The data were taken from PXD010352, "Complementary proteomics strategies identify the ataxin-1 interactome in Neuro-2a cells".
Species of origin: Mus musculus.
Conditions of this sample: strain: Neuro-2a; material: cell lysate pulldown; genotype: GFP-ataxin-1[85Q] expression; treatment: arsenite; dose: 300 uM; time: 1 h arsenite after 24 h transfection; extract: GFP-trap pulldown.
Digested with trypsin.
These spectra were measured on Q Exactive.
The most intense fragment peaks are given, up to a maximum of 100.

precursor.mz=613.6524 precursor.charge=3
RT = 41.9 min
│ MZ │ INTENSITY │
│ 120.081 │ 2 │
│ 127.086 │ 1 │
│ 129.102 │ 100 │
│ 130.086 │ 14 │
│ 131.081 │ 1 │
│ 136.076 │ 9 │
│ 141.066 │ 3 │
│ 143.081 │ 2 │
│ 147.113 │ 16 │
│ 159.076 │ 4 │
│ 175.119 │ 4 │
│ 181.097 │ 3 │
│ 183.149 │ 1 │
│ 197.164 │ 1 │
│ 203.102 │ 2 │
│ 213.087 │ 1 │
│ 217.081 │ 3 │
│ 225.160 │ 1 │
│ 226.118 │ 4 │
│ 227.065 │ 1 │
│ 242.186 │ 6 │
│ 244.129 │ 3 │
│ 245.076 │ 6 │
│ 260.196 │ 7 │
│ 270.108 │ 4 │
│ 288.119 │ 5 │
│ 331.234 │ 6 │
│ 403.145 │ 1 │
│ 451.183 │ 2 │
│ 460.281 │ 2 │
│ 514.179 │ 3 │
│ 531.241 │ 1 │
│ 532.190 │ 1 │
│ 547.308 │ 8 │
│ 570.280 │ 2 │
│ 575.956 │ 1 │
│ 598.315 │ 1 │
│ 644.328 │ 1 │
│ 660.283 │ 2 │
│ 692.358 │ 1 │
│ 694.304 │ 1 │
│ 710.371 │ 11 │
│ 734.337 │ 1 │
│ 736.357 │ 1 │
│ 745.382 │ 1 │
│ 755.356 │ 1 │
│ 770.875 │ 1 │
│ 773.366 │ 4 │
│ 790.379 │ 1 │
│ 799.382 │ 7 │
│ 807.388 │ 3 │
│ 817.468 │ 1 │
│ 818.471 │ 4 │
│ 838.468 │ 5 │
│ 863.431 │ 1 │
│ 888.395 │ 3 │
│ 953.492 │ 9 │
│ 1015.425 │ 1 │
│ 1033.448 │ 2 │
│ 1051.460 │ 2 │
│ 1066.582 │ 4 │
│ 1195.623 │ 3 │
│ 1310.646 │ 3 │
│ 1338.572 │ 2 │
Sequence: LKGTEDELDKYSEALK, firm, 99%
Mods: none
Elemental formula: C80H131N19O30
Calculated mass: 1837.9309 Da
Share of listed intensity explained: 76%
Cleavages seen: 14 of 15
Fragment assignments: 129.102 = y1-H2O, 130.086 = y1-NH3, 136.076 = Y immonium, 147.113 = y1, 225.160 = b2-NH3, 242.186 = b2, 260.196 = y2, 270.108 = int(GTE-H2O), 288.119 = int(GTE), 331.234 = y3, 403.145 = int(GTED), 451.183 = int(YSEA), 460.281 = y4, 547.308 = y5, 575.956 = y15³⁺, 598.315 = y10²⁺, 644.328 = b6, 692.358 = y6-H2O, 710.371 = y6, 755.356 = b7-H2O, 770.875 = y13²⁺, 773.366 = b7, 790.379 = b14²⁺, 799.382 = y14²⁺, 838.468 = y7, 863.431 = y15²⁺, 953.492 = y8, 1066.582 = y9, 1195.623 = y10, 1310.646 = y11